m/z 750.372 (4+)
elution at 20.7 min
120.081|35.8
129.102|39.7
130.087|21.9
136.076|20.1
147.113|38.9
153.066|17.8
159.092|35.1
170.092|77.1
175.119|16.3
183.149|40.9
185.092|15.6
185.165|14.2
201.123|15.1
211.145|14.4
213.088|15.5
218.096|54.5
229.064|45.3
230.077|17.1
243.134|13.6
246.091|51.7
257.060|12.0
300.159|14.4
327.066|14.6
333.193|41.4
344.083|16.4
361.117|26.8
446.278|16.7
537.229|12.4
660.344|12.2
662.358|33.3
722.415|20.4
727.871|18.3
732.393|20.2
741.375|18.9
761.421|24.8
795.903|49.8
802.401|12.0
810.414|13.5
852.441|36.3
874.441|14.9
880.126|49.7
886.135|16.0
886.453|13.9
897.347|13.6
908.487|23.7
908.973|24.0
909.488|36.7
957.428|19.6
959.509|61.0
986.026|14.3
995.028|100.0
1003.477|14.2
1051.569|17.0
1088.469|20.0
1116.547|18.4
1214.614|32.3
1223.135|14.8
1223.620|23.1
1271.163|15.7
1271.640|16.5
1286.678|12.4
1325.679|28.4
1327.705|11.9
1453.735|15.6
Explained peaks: {"147.113": "y1 +K", "333.193": "y2 +W", "446.278": "y3 +L", "662.358": "y5 +SE", "761.421": "y6 +V", "908.487": "y7 +F", "1325.679": "y11", "1453.735": "y12 +Q", "795.903": "y13++ +H", "852.441": "y14++ +L", "908.973": "y15++ +L", "959.509": "y16++ +T", "995.028": "y17++ +A", "1051.569": "y18++ +I", "1214.614": "y21++ +N[-17.0265]DN", "1271.163": "y22++ +L", "880.126": "y23+++ +P", "660.344": "y23++++", "246.091": "b2 +NM", "361.117": "b3 +D", "897.347": "b8", "129.102": "y1-H2O", "130.087": "y1-NH3", "986.026": "y17-H2O++", "229.064": "b2-NH3", "218.096": "a2", "183.149": "int. PL-CO", "185.092": "int. DP-CO", "211.145": "int. PL", "213.088": "int. DP", "230.077": "int. DN", "243.134": "int. EL", "537.229": "int. PLN[-17.0265]DN", "120.081": "F immonium", "159.092": "W immonium"}
Rank 1: NMDPLN[-17.0265]DNIATLLHQSSDKFVSELWK
Confidence: very low
Runners-up: NMDPLNDN[-17.0265]IATLLHQSSDKFVSELWK - very low
Observed mass: 2997.459 Da

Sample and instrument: The protease here was trypsin. Dissociation method: HCD.